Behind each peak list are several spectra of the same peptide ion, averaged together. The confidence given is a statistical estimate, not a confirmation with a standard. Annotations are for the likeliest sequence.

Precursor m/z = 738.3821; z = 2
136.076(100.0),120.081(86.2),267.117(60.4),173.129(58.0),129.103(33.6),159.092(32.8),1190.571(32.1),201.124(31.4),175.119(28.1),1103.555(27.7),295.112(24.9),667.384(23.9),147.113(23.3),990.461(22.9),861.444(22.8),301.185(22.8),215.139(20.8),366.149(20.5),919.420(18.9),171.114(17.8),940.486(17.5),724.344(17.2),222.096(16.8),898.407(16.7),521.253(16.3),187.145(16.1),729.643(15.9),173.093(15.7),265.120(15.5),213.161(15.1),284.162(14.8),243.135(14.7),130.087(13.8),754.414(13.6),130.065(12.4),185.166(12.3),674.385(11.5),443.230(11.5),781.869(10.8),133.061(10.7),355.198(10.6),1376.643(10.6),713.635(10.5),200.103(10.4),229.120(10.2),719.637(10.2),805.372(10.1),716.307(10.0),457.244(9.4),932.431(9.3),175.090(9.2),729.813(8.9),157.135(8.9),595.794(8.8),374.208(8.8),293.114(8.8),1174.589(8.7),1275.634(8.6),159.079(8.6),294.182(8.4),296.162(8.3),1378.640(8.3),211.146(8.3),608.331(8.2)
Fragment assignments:
| m/z | ion |
|---|---|
| 147.113 | y1 |
| 294.182 | y2 |
| 457.244 | y3 |
| 667.384 | y5 |
| 754.414 | y6 |
| 940.486 | y7 |
| 1103.555 | y8 |
| 1174.589 | y9 |
| 1275.634 | y10 |
| 201.124 | b2 |
| 129.103 | y1-H2O |
| 130.087 | y1-NH3 |
| 284.162 | b3-H2O |
| 355.198 | b4-H2O |
| 173.129 | a2 |
| 173.093 | internal TA |
| 187.145 | internal IT-CO |
| 211.146 | internal PL |
| 215.139 | internal IT |
| 374.208 | internal PLY |
| 120.081 | imm. F |
| 136.076 | imm. Y |
| 159.092 | imm. W |
Top candidate: SITAYWSPLYFK, 99%
Matched intensity: 49%
Cleavages seen: 9 of 11
Order not fixed by the main ion series: S1-I2, P8-L9

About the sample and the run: Organism: Escherichia coli. Peptides were fragmented with HCD.